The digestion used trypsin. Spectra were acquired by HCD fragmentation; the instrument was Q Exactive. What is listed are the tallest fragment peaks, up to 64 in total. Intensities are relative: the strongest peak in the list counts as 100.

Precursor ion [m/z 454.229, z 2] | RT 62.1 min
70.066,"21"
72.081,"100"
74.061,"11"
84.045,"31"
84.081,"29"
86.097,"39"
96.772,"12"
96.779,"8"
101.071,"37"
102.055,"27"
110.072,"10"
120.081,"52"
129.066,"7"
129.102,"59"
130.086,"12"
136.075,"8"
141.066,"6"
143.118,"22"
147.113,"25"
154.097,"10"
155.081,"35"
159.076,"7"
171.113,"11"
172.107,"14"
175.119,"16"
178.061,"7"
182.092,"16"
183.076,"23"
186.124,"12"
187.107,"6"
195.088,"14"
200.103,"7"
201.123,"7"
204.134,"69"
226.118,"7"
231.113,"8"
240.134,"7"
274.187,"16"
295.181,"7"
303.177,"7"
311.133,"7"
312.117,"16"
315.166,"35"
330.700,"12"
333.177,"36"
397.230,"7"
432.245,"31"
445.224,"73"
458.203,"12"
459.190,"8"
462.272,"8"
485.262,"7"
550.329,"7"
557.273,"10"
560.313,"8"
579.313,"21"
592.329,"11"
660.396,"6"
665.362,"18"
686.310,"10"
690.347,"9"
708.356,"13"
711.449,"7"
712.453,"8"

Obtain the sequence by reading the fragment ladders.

Since the precursor at m/z 454.229 has charge 2+, its neutral mass is 906.443 Da.

y ladder from the C-terminus, baseline water + proton = 19.018:
y1 147.113: +128.095 = K
y2 204.134: +57.021 = G
y3 333.177: +129.043 = E
y4 432.245: +99.068 = V
y5 579.313: +147.068 = F
y6 708.356: +129.043 = E
Subtract the last y ion from the whole peptide (MH+): 199.09 = a mass that would fit A + Q

Putting the steps together: <gap 199.09>EFVEGK. This is not a full sequence.

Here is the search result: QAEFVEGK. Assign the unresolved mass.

199.09 Da is QA, whose residues add up to 199.096.
Total: 906.445 Da calculated, 906.443 Da from the precursor.

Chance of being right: 99%
Interpreted peaks: 72.081 = imm. V | 84.045 = imm. E-H2O | 84.081 = imm. K-NH3 | 101.071 = a_1 | 102.055 = imm. E | 120.081 = imm. F | 129.102 = y_1-H2O | 130.086 = y_1-NH3 | 147.113 = y_1 | 172.107 = a_2 | 182.092 = b_2-H2O | 183.076 = b_2-NH3 | 186.124 = y_2-H2O | 187.107 = y_2-NH3 | 200.103 = b_2 | 204.134 = y_2 | 311.133 = b_3-H2O | 312.117 = b_3-NH3 | 315.166 = y_3-H2O | 333.177 = y_3 | 432.245 = y_4 | 445.224 = precursor-H2O++ | 458.203 = b_4-H2O | 459.190 = b_4-NH3 | 557.273 = b_5-H2O | 579.313 = y_5 | 686.310 = b_6-H2O | 690.347 = y_6-H2O | 708.356 = y_6